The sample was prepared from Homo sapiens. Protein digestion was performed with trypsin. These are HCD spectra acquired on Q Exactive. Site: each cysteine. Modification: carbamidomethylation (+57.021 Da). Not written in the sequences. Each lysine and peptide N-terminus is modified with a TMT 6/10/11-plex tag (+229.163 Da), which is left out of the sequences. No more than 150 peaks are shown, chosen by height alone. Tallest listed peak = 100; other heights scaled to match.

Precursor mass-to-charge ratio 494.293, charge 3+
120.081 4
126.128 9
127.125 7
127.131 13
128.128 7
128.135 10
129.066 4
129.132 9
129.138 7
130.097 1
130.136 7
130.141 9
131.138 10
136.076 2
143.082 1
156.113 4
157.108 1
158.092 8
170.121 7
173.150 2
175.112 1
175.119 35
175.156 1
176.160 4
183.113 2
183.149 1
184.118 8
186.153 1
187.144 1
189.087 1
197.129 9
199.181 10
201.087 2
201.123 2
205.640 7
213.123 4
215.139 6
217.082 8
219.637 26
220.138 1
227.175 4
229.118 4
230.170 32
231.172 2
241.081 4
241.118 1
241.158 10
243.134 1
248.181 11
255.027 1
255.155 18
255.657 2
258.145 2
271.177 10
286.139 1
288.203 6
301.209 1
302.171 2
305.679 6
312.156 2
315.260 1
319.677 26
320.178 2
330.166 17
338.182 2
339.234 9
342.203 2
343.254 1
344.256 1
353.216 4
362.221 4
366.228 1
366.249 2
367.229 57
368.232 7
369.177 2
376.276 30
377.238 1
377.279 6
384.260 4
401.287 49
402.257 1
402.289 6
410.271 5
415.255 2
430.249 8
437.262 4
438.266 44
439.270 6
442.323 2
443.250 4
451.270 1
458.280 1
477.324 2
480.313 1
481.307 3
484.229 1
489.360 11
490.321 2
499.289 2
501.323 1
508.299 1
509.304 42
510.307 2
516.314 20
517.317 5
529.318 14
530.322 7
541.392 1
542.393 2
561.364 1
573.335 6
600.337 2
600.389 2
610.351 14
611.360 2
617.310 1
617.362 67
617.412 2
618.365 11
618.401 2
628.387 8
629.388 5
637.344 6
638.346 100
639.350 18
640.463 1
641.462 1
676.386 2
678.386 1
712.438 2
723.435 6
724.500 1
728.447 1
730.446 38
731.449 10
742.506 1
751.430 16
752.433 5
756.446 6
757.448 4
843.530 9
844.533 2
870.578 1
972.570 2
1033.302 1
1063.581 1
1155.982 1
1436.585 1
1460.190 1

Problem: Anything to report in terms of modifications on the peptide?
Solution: Nope.

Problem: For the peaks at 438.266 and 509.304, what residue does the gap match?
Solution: Measured gap 71.038 versus residue mass 71.037: a match to alanine (A).

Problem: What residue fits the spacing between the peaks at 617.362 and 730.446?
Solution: It works out to 113.084, which fits leucine or isoleucine (L/I) (residue mass 113.084).

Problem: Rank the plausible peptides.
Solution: HAAEIITDLLR
Estimated confidence: confident, 99%

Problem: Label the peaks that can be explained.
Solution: 126.128: reporter ion | 127.125: reporter ion | 127.131: reporter ion | 128.128: reporter ion | 128.135: reporter ion | 129.132: reporter ion | 129.138: reporter ion | 130.136: reporter ion | 130.141: reporter ion | 131.138: reporter ion | 143.082: int(AA) | 157.108: y1-H2O | 158.092: y1-NH3 | 175.119: y1 | 184.118: b1(2+) | 187.144: int(IT-CO) | 189.087: int(TD-CO) | 197.129: int(IT-H2O) | 199.181: int(II-CO) | 201.087: int(AE) | 201.123: int(DL-CO) | 215.139: int(IT) | 217.082: int(TD) | 219.637: b2(2+) | 220.138: b2(2+) iso1 | 227.175: int(II) | 229.118: int(DL) | 230.170: intact tag | 231.172: intact tag iso1 | 243.134: int(EI) | 255.155: b3(2+) | 255.657: b3(2+) iso1 | 271.177: y2-NH3 | 288.203: y2 | 312.156: int(ITD-H2O) | 319.677: b4(2+) | 320.178: b4(2+) iso1 | 330.166: int(ITD) | 339.234: a1 | 342.203: int(DLL) | 367.229: b1 | 368.232: b1 iso1 | 384.260: y3-NH3 | 401.287: y3 | 402.289: y3 iso1 | 410.271: a2 | 438.266: b2 | 439.270: b2 iso1 | 443.250: int(IITD) | 481.307: a3 | 499.289: y4-NH3 | 509.304: b3 | 510.307: b3 iso1 | 516.314: y4 | 517.317: y4 iso1 | 600.337: y5-NH3 | 610.351: a4 | 617.362: y5 | 618.365: y5 iso1 | 638.346: b4 | 639.350: b4 iso1 | 712.438: y6-H2O | 723.435: a5 | 730.446: y6 | 731.449: y6 iso1 | 751.430: b5 | 752.433: b5 iso1 | 843.530: y7 | 844.533: y7 iso1 | 972.570: y8

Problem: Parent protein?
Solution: Far upstream element-binding protein 1 (FUBP1, Q96AE4), residues 334 to 344.

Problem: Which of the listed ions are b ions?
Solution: b1, b2, b3, b4 and b5.

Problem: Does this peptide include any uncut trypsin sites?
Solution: None present.

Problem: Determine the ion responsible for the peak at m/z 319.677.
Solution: The peak at m/z 319.677 is the ion b4(2+), which here means the first 4 residues (HAAE), charge 2+.